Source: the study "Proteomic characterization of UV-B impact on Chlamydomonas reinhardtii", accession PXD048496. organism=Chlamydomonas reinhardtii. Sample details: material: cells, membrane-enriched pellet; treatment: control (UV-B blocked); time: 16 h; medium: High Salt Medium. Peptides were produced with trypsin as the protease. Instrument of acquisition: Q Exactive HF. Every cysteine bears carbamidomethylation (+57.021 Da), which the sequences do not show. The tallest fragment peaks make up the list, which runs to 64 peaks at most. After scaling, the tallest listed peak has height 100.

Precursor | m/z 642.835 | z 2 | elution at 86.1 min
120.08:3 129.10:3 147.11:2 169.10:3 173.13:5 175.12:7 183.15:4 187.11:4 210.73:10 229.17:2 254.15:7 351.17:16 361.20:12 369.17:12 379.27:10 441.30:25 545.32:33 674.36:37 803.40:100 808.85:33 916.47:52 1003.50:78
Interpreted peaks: 175.12 (y(1) +R), 361.20 (y(2) +W), 545.32 (y(4) +AL), 674.36 (y(5) +E), 803.40 (y(6) +E), 916.47 (y(7) +L), 369.17 (b(4)), 351.17 (b(4)-H2O), 254.15 (a(3)), 169.10 (internal VS-H2O), 187.11 (internal VS)
Best match: (-17.03)-QAVSLEEALWR, secure, 99%
PTMs: cyclisation to pyroglutamate on the N-terminus
Elemental formula: C58H89N15O18
Monoisotopic mass: 1283.6510 Da
Explained intensity: 62%
Backbone bonds with an ion: 6 of 10
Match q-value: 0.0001